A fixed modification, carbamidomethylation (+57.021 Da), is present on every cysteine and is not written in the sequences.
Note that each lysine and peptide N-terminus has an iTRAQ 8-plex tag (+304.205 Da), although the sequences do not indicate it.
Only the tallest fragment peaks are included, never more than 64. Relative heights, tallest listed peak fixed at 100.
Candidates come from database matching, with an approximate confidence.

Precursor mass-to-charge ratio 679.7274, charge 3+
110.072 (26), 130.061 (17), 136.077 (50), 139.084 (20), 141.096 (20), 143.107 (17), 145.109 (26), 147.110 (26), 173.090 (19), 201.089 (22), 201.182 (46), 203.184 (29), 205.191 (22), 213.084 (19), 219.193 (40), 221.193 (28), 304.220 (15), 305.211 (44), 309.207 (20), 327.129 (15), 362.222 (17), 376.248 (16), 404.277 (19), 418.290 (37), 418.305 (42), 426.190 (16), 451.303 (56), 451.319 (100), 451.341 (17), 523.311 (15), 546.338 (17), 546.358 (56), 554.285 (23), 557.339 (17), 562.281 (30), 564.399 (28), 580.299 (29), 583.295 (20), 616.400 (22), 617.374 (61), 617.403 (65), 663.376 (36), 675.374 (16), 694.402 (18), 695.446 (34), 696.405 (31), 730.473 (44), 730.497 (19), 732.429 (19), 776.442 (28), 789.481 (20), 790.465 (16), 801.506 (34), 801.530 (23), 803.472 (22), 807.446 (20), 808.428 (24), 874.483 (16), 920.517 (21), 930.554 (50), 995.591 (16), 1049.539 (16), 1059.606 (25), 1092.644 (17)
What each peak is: 451.319 y1 +K; 564.399 y2 +L; 418.290 b1 +I; 546.358 b2 +Q; 617.403 b3 +A; 730.473 b4 +L; 801.506 b5 +A; 930.554 b6 +E; 1059.606 b7 +E; 789.481 y4-NH3; 305.211 intact tag
Top candidate: IQALAEETAQNLK, probability 99%
Mass error: -6.1 ppm; Share of listed intensity explained: 28%; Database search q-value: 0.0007; Precursor neutral mass: 2036.160 Da; Order not fixed by the main ion series: T8-N11

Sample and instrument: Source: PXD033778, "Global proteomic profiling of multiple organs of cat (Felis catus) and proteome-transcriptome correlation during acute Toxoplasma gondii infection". organism=Felis catus. The proteins were cleaved with trypsin. The spectra were recorded on TripleTOF 5600.